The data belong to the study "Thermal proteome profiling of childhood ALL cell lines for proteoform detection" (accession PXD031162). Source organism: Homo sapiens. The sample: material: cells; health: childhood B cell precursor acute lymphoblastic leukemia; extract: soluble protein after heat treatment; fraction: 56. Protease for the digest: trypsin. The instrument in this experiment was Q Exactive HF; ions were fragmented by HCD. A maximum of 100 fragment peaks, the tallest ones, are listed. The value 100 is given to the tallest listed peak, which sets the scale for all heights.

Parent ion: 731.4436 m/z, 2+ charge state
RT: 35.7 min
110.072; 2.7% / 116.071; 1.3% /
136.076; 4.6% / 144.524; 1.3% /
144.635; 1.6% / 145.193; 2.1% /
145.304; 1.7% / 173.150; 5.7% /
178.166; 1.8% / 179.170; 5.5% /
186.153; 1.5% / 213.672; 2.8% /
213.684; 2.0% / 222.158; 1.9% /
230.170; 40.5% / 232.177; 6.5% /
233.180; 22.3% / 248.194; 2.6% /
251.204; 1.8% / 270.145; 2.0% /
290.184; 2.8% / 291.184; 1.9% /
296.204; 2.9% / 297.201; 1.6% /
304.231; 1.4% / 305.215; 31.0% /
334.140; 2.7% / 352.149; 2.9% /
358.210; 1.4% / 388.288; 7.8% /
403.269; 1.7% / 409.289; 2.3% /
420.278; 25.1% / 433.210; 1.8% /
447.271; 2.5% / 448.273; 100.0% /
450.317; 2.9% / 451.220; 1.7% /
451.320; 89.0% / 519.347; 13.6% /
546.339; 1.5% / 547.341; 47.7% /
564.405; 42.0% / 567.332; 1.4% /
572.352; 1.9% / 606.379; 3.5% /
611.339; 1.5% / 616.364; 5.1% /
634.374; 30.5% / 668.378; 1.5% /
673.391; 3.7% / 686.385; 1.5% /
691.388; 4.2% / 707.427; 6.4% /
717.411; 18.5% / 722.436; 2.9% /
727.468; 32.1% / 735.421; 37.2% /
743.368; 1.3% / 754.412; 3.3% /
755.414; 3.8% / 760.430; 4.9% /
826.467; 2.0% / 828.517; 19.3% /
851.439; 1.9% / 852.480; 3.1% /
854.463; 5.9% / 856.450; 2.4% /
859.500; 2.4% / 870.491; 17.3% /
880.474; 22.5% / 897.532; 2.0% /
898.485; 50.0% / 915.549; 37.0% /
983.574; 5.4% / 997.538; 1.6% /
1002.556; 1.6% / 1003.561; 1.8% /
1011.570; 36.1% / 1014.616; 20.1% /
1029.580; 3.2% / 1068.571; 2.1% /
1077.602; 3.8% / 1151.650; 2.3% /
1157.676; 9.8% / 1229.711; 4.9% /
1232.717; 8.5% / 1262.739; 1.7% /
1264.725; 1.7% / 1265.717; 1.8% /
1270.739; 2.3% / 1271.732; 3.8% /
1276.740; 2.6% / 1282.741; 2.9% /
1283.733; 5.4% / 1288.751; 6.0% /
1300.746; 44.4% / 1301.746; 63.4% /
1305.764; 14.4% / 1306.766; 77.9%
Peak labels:
451.320 → y1 +K(+304.21)
564.405 → y2 +I
727.468 → y3 +Y
828.517 → y4 +T
915.549 → y5 +S
1014.616 → y6 +V
448.273 → b1 +(+304.21)-E(+14.02)
547.341 → b2 +V
634.374 → b3 +S
735.421 → b4 +T
898.485 → b5 +Y
1011.570 → b6 +I
897.532 → y5-H2O
616.364 → b3-H2O
717.411 → b4-H2O
880.474 → b5-H2O
420.278 → a1
519.347 → a2
606.379 → a3
707.427 → a4
870.491 → a5
983.574 → a6
722.436 → precursor-H2O 2+
334.140 → internal STY-H2O
352.149 → internal STY
451.220 → internal VSTY
136.076 → immonium Y
305.215 → intact tag
Rank 1: (+304.21)-E(+14.02)VSTYIK(+304.21)
Confidence: 0.90
Modified residues: a TMTpro tag on the N-terminus, methylation on E1 and a TMTpro tag on K7
Molecular formula: C55[13C]14H114N10[15N]4O19
Explained intensity: 61%
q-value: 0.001
Observed mass: 1460.873 Da
Residues whose order the peaks leave open: none